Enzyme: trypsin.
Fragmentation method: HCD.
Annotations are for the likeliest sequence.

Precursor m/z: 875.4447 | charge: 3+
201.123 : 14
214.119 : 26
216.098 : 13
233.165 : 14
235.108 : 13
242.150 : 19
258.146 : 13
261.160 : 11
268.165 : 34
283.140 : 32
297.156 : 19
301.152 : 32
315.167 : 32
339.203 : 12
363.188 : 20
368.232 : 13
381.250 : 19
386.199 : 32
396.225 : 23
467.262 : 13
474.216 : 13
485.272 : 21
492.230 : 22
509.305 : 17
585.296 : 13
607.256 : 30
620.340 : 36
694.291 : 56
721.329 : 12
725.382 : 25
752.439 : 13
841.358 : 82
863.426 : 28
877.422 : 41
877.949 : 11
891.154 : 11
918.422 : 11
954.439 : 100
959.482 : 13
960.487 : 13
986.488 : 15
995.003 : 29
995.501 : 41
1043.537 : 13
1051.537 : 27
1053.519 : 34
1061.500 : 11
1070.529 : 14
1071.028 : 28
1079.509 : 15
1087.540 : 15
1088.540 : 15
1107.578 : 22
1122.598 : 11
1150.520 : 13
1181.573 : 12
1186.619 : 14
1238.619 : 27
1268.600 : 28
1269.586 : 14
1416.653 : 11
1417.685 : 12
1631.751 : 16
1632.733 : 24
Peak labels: y3 +SEK at 363.188 | y4 +E at 492.230 | y5 +D at 607.256 | y6 +S at 694.291 | y7 +F at 841.358 | y8 +L at 954.439 | y9 +V at 1053.519 | y10 +Q at 1181.573 | y11 +S at 1268.600 | y14 +TDF at 1631.751 | y19++ at 1070.529 | b2 +VN at 214.119 | b3 +S at 301.152 | b5 +IA at 485.272 | b8 +PGI at 752.439 | y2-H2O at 258.146 | y4-H2O at 474.216 | b3-H2O at 283.140 | b4-H2O at 396.225 | b5-H2O at 467.262 | internal SI at 201.123 | internal SQ at 216.098 | internal LF-CO at 233.165 | internal FS at 235.108 | internal IQ at 242.150 | internal LF at 261.160 | internal PGI at 268.165 | internal NSI-H2O at 297.156 | internal NSI at 315.167 | internal IAPG at 339.203 | internal PGII at 381.250 | y19++ 13C at 1071.028
Peptide call: VNSIAPGIIQTDFSQVLFSDESEK
Conf.: almost certain
Mods: none | Molecular formula: C116H182N28O41 | Precursor mass error: +4.0 ppm | Bonds covered: 14 of 23 | Neutral mass: 2623.312 Da | Stretches of unproven order: V1-N2, I4-A5, P6-I8, I9-Q10, T11-F13, S22-K24